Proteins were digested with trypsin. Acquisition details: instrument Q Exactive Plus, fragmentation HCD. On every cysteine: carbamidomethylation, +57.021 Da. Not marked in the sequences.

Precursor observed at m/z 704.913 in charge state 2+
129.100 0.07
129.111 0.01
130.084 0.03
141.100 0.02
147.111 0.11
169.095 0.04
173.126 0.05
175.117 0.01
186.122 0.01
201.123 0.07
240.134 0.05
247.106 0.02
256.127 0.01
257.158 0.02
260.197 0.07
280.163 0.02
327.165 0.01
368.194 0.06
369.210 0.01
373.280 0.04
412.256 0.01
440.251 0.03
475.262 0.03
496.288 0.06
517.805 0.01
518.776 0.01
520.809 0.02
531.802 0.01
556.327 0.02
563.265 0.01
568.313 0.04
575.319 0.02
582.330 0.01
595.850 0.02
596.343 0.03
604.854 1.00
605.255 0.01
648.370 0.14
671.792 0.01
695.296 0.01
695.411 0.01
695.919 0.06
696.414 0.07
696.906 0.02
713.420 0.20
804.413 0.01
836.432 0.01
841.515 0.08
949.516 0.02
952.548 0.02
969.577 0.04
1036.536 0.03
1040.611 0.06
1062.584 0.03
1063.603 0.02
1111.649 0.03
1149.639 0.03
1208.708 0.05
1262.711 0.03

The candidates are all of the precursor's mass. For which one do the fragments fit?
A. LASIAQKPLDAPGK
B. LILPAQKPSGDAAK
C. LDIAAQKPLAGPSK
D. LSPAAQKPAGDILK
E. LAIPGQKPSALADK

The answer is D. Matched fragment ions of the b and y series: 3 for A, 4 for B, 3 for C, 21 for D and 3 for E.

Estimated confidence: secure
What each peak is: 604.854 is y12++ | 713.420 is y7+ | 648.370 is y13++ | 147.111 is y1+ | 841.515 is y8+ | 260.197 is y2+ | 201.123 is b2+ | 496.288 is int. PAAQK | 368.194 is int. PAAQ | 1040.611 is y10+ | 1208.708 is y12+ | 173.126 is a2+ | 240.134 is int. PAA | 568.313 is b6+ | 373.280 is y3+ | 969.577 is y9+ | 1036.536 is b11+ | 440.251 is b5+ | 130.084 is y1-NH3+ | 1111.649 is y11+ | 1262.711 is b13+ | 596.343 is y12-NH3++ | 520.809 is y10++ | 952.548 is y9-NH3+ | 556.327 is y11++ | 280.163 is b3-H2O+ | 575.319 is b12++ | 595.850 is y12-H2O++ | 369.210 is b4+ | 695.411 is y7-H2O+ | 518.776 is b11++ | 327.165 is int. SPAA | 256.127 is int. SPA | 412.256 is y8-H2O++